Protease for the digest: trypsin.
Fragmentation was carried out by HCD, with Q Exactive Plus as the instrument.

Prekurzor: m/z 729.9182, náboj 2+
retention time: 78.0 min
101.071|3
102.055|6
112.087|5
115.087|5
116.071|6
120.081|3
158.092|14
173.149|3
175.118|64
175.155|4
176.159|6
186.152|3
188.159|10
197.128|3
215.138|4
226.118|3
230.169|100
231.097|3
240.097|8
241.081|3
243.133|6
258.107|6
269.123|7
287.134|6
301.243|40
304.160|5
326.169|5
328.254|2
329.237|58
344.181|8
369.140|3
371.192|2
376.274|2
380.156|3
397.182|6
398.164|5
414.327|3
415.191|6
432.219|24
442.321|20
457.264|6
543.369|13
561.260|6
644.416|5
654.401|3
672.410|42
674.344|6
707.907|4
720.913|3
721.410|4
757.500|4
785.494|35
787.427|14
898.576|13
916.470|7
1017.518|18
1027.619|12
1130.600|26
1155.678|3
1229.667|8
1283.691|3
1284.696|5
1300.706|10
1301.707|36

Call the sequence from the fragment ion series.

Charge 2+ and m/z 729.9182 put the neutral mass of the precursor at 1457.822 Da.

y series, read from the C-terminus, beginning at water plus a proton (19.018):
y1 175.118: +156.100 = R
y2 304.160: +129.042 = E
y3 432.219: +128.059 = Q
y4 561.260: +129.041 = E
y5 674.344: +113.084 = L/I
y6 787.427: +113.083 = L/I
y7 916.470: +129.043 = E
y8 1017.518: +101.048 = T
y9 1130.600: +113.082 = L/I
Interval from the last y ion to the full peptide (MH+): 328.23 = V with the terminal +229.16

Starting from a proton (1.007), the b series reads from the N-terminus:
b1 329.237: +328.230 = V with the terminal +229.16
b2 442.321: +113.084 = L/I
b3 543.369: +101.048 = T
b4 672.410: +129.041 = E
b5 785.494: +113.084 = L/I
b6 898.576: +113.082 = L/I
b7 1027.619: +129.043 = E
b8 1155.678: +128.059 = Q
From the last b ion up to MH+ less water: 285.14 = a gap (could be E + R, or V + W, in either order)

The match is [TMT6plex]-VLTELLEQER (calculated mass 1457.829 Da). Note that the steps do not separate L from I.

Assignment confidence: high
Assigned peaks: 101.071 is imm(Q) | 102.055 is imm(E) | 112.087 is imm(R-17) | 158.092 is y1-17 | 175.118 is y1 | 197.128 is int(LT-18) | 215.138 is int(LT) | 230.169 is cleaved tag | 231.097 is int(TE) | 240.097 is int(EQ-18) | 243.133 is int(EL) | 258.107 is int(EQ) | 287.134 is y2-17 | 301.243 is a1 | 304.160 is y2 | 326.169 is int(LTE-18) | 329.237 is b1 | 344.181 is int(LTE) | 371.192 is int(LEQ) | 414.327 is a2 | 415.191 is y3-17 | 432.219 is y3 | 442.321 is b2 | 457.264 is int(LTEL) | 543.369 is b3 | 561.260 is y4 | 644.416 is a4 | 654.401 is b4-18 | 672.410 is b4 | 674.344 is y5 | 720.913 is prec-18(2+) | 721.410 is prec-17(2+) | 757.500 is a5 | 785.494 is b5 | 787.427 is y6 | 898.576 is b6 | 916.470 is y7 | 1017.518 is y8 | 1027.619 is b7 | 1130.600 is y9 | 1155.678 is b8